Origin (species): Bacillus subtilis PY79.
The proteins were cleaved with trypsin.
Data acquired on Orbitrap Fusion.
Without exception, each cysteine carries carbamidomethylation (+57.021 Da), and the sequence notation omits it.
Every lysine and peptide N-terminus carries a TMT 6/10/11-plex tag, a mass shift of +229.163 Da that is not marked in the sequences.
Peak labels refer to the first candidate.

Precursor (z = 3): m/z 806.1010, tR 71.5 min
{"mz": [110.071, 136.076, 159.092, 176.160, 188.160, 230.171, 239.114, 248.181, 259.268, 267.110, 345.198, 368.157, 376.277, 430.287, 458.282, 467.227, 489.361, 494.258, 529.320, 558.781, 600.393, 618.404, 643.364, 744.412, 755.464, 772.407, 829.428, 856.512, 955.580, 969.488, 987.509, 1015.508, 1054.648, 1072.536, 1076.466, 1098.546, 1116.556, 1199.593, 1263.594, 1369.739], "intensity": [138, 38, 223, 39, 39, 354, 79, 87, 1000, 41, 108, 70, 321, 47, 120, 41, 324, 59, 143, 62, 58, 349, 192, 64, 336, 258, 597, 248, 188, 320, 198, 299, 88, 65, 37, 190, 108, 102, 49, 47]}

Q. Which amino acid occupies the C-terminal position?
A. Lysine (K).

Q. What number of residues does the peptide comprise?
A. Peptide length = 17 residues.

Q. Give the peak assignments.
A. 829.428 [b6] | 230.171 [tag ion] | 618.404 [y3] | 755.464 [y4] | 489.361 [y2] | 376.277 [y1] | 1015.508 [b7] | 772.407 [b5] | 856.512 [y5] | 159.092 [Imm-W] | 987.509 [a7] | 643.364 [b4] | 1098.546 [b8-H2O] | 955.580 [y6] | 529.320 [b3] | 110.071 [Imm-H] | 458.282 [b2] | 345.198 [b1] | 1116.556 [b8] | 1199.593 [b9-CH4SO] | 1054.648 [y7] | 239.114 [int TH] | 368.157 [int THE] | 744.412 [a5] | 600.393 [y3-H2O] | 1263.594 [b9] | 430.287 [a2] | 467.227 [int VTHE] | 267.110 [int HE]

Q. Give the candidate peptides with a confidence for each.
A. DLANEGWTM(ox)VVVTHEIK
Est. probability: 99%

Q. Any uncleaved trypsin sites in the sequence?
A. It has none.

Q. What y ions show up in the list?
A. y1, y2, y3, y4, y5, y6 and y7.